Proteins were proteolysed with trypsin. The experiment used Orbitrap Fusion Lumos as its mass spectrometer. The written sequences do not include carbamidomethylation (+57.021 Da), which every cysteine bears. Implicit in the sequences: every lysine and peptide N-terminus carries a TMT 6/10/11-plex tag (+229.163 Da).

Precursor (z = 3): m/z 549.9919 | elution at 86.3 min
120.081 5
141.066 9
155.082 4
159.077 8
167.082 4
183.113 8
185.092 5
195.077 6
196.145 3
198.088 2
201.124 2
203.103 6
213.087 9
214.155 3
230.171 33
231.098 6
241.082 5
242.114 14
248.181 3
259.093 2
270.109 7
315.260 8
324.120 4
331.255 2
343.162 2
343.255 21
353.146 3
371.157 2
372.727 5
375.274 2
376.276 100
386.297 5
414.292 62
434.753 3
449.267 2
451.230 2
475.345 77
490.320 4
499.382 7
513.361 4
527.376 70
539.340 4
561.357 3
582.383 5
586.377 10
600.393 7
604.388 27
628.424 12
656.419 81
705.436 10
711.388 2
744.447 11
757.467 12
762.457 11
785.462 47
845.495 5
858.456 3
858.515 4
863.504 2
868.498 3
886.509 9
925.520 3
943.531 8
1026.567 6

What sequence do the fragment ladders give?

Precursor m/z 549.9919 at 3+ works out to 1646.954 Da neutral mass.

Beginning at water plus a proton (19.018), read the y ions from the C-terminus:
y1 376.276: +357.258 = K(+229.16)
y2 475.345: +99.069 = V
y3 604.388: +129.043 = E
y4 705.436: +101.048 = T
y5 762.457: +57.021 = G
y6 863.504: +101.047 = T
Last y ion to MH+: 784.46 = unidentified residues

b series (read from the N-terminus; start 1.007, a proton):
b1 343.255: +342.248 = L/I with the terminal +229.16
b2 414.292: +71.037 = A
b3 527.376: +113.084 = L/I
b4 656.419: +129.043 = E
b5 785.462: +129.043 = E
b6 886.509: +101.047 = T
b7 943.531: +57.022 = G

Peptide: LALEETGTEVK | calculated mass: 1646.950 Da. The masses do not tell L from I, so that choice is not read from the ladders.

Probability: 99%
Peak annotations: internal TG-H2O = 141.066 | internal TG = 159.077 | internal ET-CO = 203.103 | internal ET-H2O = 213.087 | intact tag = 230.171 | internal ET = 231.098 | internal EE-H2O = 241.082 | internal EE = 259.093 | a1 = 315.260 | b1 = 343.255 | y5-H2O²⁺ = 372.727 | y1 = 376.276 | a2 = 386.297 | b2 = 414.292 | y2 = 475.345 | a3 = 499.382 | b3 = 527.376 | y3-H2O = 586.377 | y3 = 604.388 | a4 = 628.424 | b4 = 656.419 | y4 = 705.436 | y5-H2O = 744.447 | a5 = 757.467 | y5 = 762.457 | b5 = 785.462 | y6-H2O = 845.495 | a6 = 858.515 | y6 = 863.504 | b6-H2O = 868.498 | b6 = 886.509 | b7-H2O = 925.520 | b7 = 943.531 | b8-H2O = 1026.567